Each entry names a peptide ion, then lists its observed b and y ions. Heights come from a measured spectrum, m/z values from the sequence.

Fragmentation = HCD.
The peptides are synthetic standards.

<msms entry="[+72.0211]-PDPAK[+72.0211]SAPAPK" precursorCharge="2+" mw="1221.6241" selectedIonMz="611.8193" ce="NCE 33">
<masses>147.113 170.081 242.150 244.166 285.108 315.203 327.161 382.161 385.724 412.255 421.243 453.198 469.769 483.293 527.282 570.325 653.314 770.441 811.383 841.478 938.531 1053.557</masses>
<heights>7 40 1 53 11 5 2 14 2 38 3 6 100 15 10 45 4 30 1 26 53 16</heights>
<ann>"y1" "b1" "y5(2+)" "y2" "b2" "y3" "b5(2+)" "b3" "y7(2+)" "y4" "y8(2+)" "b4" "y9(2+)" "y5" "y10(2+)" "y6" "b5" "y7" "b7" "y8" "y9" "y10"</ann>
</msms>

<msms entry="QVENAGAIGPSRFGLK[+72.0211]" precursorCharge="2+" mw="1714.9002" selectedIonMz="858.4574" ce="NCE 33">
<masses>228.134 357.177 471.220 542.257 670.315 680.373 783.400 1245.695 1359.738 1488.781</masses>
<heights>100 45 27 81 9 78 4 70 65 11</heights>
<ann>"b2" "b3" "b4" "b5" "b7" "y13(2+)" "b8" "y12" "y13" "y14"</ann>
</msms>

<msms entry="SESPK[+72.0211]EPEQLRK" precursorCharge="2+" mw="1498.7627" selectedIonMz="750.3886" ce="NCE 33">
<masses>147.113 217.082 303.214 304.114 385.730 401.167 414.193 416.298 544.357 550.309 598.835 599.285 601.283 642.351 673.399 677.336 730.325 770.452 899.495 1084.479 1099.611 1196.663 1283.695 1353.664</masses>
<heights>16 32 4 12 1 1 10 4 7 6 92 1 5 93 2 1 5 100 44 3 18 38 13 6</heights>
<ann>"y1" "b2" "y2" "b3" "y6(2+)" "b4" "b7(2+)" "y3" "y4" "y8(2+)" "y9(2+)" "b10(2+)" "b5" "y10(2+)" "y5" "b11(2+)" "b6" "y6" "y7" "b9" "y8" "y9" "y10" "b11"</ann>
</msms>

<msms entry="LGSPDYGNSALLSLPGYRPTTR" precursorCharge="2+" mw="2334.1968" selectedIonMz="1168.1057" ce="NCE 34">
<masses>171.113 175.119 258.145 276.167 355.198 377.214 470.225 474.267 630.368 630.857 687.399 722.917 766.433 793.432 823.455 851.965 891.384 931.476 933.497 947.506 962.421 1039.537 1060.590 1075.505 1083.053 1111.564 1147.622 1188.589 1260.706 1373.790 1444.827 1861.944</masses>
<heights>7 35 8 6 2 6 4 48 2 4 4 8 5 2 6 6 2 39 100 25 4 14 6 2 6 5 8 3 9 4 3 2</heights>
<ann>"b2" "y1" "b3" "y2" "b4" "y3" "b5" "y4" "y5" "y11(2+)" "y12(2+)" "y13(2+)" "y14(2+)" "y6" "y15(2+)" "y16(2+)" "b9" "b18(2+)" "y17(2+)" "y8" "b10" "y19(2+)" "y9" "b11" "y20(2+)" "y21(2+)" "y10" "b12" "y11" "y12" "y13" "b18"</ann>
</msms>

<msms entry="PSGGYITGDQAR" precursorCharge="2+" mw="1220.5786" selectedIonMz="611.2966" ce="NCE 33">
<masses>175.119 185.092 242.114 246.156 299.135 324.159 374.215 462.198 489.242 546.263 575.282 647.311 760.395 923.458 980.480 1037.501 1124.533</masses>
<heights>35 22 8 3 18 2 25 25 4 29 7 76 62 21 16 76 100</heights>
<ann>"y1" "b2" "b3" "y2" "b4" "y6(2+)" "y3" "b5" "y4" "y5" "b6" "y6" "y7" "y8" "y9" "y10" "y11"</ann>
</msms>